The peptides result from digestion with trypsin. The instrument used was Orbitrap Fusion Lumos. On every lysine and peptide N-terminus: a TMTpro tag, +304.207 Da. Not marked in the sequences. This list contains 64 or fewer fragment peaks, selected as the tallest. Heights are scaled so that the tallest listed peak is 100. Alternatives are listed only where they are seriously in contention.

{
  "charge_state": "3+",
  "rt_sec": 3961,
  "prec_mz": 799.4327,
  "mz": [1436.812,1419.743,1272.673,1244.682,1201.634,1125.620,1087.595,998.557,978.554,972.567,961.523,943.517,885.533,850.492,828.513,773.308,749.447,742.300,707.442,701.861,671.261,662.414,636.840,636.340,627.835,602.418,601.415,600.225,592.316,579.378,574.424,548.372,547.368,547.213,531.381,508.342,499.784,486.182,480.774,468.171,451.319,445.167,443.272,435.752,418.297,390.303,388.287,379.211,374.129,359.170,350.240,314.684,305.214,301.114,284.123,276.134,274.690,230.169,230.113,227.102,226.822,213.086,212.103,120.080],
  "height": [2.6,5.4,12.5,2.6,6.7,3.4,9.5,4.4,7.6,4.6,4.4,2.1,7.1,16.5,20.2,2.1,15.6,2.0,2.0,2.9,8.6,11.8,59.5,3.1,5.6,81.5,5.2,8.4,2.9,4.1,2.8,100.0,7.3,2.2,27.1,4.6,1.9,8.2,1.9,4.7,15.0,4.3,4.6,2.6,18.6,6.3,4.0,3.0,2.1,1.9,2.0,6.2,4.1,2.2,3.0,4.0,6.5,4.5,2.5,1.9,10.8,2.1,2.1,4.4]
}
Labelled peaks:
F immonium 120.080
whole tag 305.214
b(3) 2+ 314.684
b(4) 2+ 379.211
b(5) 2+ 435.752
y(1) 451.319
b(6) 2+ 499.784
y(2) 508.342
y(3) 579.378
y(4) 707.442
b(6) 998.557
Putative IDs:
1) SHVELQPGFDFQQAGK, probability 90%
Mods: only the fixed ones; Formula: C96[13C]14H168N24[15N]4O31; Matched intensity: 9%; Bonds covered: 8 of 15; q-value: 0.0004; Observed mass: 2395.276 Da; Residues whose order the peaks leave open: S1-V3, P7-Q12